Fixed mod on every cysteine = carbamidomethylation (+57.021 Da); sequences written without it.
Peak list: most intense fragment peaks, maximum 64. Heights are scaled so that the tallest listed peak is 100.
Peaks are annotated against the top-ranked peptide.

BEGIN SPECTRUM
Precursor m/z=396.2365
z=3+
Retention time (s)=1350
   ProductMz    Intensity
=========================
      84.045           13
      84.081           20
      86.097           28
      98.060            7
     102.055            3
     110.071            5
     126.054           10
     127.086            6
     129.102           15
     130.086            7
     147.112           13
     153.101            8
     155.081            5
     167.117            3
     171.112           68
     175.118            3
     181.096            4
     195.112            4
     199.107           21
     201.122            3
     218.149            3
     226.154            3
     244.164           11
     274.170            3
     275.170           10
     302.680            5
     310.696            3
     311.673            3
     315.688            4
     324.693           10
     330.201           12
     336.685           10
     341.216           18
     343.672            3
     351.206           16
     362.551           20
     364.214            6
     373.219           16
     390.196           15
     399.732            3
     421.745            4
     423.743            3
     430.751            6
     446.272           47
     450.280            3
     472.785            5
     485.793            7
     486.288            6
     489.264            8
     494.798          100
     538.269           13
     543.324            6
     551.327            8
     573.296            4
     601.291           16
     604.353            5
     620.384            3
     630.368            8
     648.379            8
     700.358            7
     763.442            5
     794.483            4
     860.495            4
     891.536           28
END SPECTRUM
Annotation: 147.112 [y1 +K]; 244.164 [y2 +P]; 341.216 [y3 +P]; 171.112 [y3^2+]; 794.483 [y7]; 891.536 [y8 +P]; 446.272 [y8^2+]; 494.798 [y9^2+ +P]; 330.201 [y9^3+]; 543.324 [y10^2+ +P]; 362.551 [y10^3+]; 199.107 [b2 +TP]; 648.379 [b6]; 324.693 [b6^2+]; 373.219 [b7^2+ +P]; 423.743 [b8^2+ +T]; 129.102 [y1-H2O]; 130.086 [y1-NH3]; 226.154 [y2-H2O]; 485.793 [y9-H2O^2+]; 486.288 [y9-NH3^2+]; 181.096 [b2-H2O]; 630.368 [b6-H2O]; 315.688 [b6-H2O^2+]; 364.214 [b7-H2O^2+]; 620.384 [a6]; 167.117 [PP-CO internal]; 195.112 [PP internal]; 450.280 [PPVR internal]; 551.327 [PVRPT internal]; 84.081 [immonium K-NH3]
First choice: TPPPVRPTPPK
Confidence in the match: high, 99%
Modifications: none
Theoretical neutral mass: 1185.6870 Da
Error: +0.6 ppm
Matched intensity: 67%
Cleavages seen: 9 of 10
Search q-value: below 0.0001
Protein match: SH3 domain containing 21 (sh3d21, A0A671XES5)
Residues: 427-437
Measured neutral mass: 1185.688 Da
Order not fixed by the main ion series: V5-R6

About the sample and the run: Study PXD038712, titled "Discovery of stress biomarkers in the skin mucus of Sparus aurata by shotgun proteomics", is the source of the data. Species: Sparus aurata. The enzyme used for digestion was trypsin. MS instrument: Q Exactive.